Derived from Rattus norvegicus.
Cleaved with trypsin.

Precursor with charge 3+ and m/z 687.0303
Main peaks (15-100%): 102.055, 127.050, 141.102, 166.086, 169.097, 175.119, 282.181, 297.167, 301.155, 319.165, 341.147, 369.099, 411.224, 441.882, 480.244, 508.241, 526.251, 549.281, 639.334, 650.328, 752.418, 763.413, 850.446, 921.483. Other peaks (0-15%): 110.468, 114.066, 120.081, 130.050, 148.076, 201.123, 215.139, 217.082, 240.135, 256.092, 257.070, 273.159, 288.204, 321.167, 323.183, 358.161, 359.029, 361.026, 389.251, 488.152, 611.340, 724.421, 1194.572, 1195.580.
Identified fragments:
102.055 immonium E
141.102 a2
169.097 b2
175.119 y1
201.123 int. SL
215.139 int. LT
217.082 int. SE
282.181 b3
288.204 y2
358.161 int. LED
389.251 y3
411.224 b4
508.241 b5-H2O
526.251 b5
549.281 y4
611.340 a6
639.334 b6
650.328 y5
724.421 a7
752.418 b7
763.413 y6
850.446 y7
921.483 y8
1194.572 y11
1195.580 y11 M+1
Candidate peptides:
* PALEDLLLGSEASLTC(+57.02)TLR 99%
Modifications: carbamidomethylation on C16
Calculated monoisotopic mass: 2058.0667 Da
Intensity explained: 57%
Cleavages seen: 15 of 18
Precursor neutral mass: 2058.069 Da
Order not fixed by the main ion series: P1-A2, G9-E11